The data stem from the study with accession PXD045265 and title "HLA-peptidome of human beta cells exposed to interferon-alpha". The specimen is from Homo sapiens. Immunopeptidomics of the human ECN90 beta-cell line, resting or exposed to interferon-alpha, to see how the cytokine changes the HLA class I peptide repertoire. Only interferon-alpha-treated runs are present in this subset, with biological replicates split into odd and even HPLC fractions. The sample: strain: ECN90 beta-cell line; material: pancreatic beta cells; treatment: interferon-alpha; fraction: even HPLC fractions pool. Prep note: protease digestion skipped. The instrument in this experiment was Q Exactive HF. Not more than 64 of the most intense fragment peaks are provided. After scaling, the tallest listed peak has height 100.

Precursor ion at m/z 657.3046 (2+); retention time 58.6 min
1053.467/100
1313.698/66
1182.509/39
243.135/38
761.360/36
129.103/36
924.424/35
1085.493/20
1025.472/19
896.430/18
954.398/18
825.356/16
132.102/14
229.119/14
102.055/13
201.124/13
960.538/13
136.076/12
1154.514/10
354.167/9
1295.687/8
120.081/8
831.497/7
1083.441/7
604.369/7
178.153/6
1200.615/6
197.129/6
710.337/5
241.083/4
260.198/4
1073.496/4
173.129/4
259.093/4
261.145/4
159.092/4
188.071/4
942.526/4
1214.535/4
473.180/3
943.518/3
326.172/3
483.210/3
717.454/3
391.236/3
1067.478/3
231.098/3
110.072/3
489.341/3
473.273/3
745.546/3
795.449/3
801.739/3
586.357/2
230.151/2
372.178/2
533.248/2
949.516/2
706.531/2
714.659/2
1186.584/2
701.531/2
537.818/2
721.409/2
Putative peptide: VEFRNDYEEL - confident, 99%
Modifications: none
Elemental formula: C58H84N14O21
Precursor error: +0.8 ppm
Intensity explained: 59%
Bond coverage: 6 of 9
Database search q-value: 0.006
From protein: Short transient receptor potential channel 1 (TRPC1, P48995)
Protein's organism: Homo sapiens
Order taken from the database: F3-D6
Peak annotations: 102.055 imm(E), 120.081 imm(F), 132.102 y1, 136.076 imm(Y), 201.124 a2, 229.119 b2, 231.098 internal-EE-CO, 241.083 internal-EE-H2O, 243.135 y2-H2O, 259.093 internal-EE, 261.145 y2, 372.178 y3-H2O, 533.248 internal-FRND, 761.360 b6, 896.430 a7, 924.424 b7, 1025.472 a8, 1053.467 b8, 1067.478 y8-H2O, 1085.493 y8, 1154.514 a9, 1182.509 b9, 1214.535 y9